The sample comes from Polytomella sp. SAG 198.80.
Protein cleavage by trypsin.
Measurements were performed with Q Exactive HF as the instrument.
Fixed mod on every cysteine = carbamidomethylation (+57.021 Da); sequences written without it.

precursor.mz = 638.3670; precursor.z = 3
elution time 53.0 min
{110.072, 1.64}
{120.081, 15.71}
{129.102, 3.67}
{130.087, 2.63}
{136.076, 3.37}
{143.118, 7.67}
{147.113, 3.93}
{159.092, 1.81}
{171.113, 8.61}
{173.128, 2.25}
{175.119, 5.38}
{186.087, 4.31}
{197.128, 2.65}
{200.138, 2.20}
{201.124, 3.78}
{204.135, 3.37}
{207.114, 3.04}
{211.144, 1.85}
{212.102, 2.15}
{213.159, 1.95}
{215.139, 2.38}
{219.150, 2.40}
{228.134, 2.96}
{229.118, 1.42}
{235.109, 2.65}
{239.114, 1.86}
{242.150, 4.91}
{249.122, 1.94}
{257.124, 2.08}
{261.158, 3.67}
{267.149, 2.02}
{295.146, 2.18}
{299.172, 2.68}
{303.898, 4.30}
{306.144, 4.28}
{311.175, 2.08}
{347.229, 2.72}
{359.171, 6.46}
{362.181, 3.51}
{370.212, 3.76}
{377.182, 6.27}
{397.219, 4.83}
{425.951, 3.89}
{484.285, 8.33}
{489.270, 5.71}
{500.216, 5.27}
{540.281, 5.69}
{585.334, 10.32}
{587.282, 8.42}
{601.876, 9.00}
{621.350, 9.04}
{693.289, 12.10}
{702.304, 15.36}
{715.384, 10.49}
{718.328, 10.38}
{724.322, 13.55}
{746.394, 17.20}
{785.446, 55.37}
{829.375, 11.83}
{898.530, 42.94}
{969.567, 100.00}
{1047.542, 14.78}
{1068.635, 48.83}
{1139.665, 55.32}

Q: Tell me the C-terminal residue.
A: Lysine (K).

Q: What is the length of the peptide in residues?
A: 19 residues long.

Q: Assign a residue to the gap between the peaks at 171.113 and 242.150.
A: The gap amounts to 71.037; the matching residue is alanine (A) at residue mass 71.037.

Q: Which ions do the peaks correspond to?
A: 147.113 y1; 347.229 y3; 484.285 y4; 585.334 y5; 785.446 y7; 898.530 y8; 969.567 y9; 1068.635 y10; 1139.665 y11; 171.113 b2; 242.150 b3; 129.102 y1-H2O; 130.087 y1-NH3; 143.118 a2; 173.128 IS-CO internal; 186.087 AN internal; 197.128 LT-H2O internal; 200.138 NI-CO internal; 201.124 IS internal; 207.114 SF-CO internal; 215.139 LT internal; 228.134 NI internal; 235.109 SF internal; 239.114 TH internal; 257.124 AAN internal; 299.172 ANI internal; 306.144 SFA internal; 377.182 SFAA internal; 110.072 imm H; 120.081 imm F

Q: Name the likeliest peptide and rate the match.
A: VAANISFAAVAISLTHTVK, 99%

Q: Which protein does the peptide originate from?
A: Plastid triose phosphate/phosphate translocator (A6XGR6, Polytomella parva), residues 169 to 187.